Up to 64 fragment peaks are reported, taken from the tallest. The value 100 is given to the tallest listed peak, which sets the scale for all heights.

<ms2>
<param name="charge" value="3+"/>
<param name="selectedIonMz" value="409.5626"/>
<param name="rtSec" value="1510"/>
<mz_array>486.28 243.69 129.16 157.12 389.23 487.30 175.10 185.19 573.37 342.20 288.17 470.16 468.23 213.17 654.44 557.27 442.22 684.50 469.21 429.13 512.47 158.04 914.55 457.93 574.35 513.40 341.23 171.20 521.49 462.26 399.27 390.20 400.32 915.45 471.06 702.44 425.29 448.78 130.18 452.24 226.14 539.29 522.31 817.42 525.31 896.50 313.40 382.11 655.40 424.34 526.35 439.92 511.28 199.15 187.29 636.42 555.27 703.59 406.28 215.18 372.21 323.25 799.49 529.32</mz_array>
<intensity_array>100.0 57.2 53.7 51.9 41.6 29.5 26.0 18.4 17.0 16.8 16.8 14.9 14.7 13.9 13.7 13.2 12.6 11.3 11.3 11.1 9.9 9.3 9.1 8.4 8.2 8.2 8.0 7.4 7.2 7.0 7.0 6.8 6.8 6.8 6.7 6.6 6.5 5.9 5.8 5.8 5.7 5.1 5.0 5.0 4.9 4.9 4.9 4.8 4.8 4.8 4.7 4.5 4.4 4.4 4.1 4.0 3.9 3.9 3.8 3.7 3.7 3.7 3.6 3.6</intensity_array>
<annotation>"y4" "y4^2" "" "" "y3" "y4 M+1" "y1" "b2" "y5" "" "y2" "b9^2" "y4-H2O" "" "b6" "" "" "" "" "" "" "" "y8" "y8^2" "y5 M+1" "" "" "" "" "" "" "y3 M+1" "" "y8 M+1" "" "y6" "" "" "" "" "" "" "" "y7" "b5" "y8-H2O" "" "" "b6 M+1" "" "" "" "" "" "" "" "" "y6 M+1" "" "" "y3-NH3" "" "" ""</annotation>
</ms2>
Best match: ALKPDESPTLR - 0.99
Elemental formula: C53H91N15O18 | Monoisotopic mass: 1225.6667 Da | Precursor mass error: -0.6 ppm | Intensity explained: 53% | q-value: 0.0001 | Source protein: Uncharacterized protein (BK022_04905, A0A1S1PA94) | Taxon: Methylorubrum extorquens | Precursor neutral mass: 1225.666 Da | Order not fixed by the main ion series: A1-L2

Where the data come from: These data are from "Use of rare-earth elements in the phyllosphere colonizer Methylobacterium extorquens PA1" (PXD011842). The sample was sourced from Methylorubrum extorquens PA1. Sample details: strain: PA1; material: bacterial cells; setting: in planta (Arabidopsis thaliana phyllosphere). Enzymatic digestion was performed using trypsin. The mass spectrometer used was Orbitrap Fusion, with HCD as the fragmentation method. MS2 resolution: low (0.5 m/z tolerance).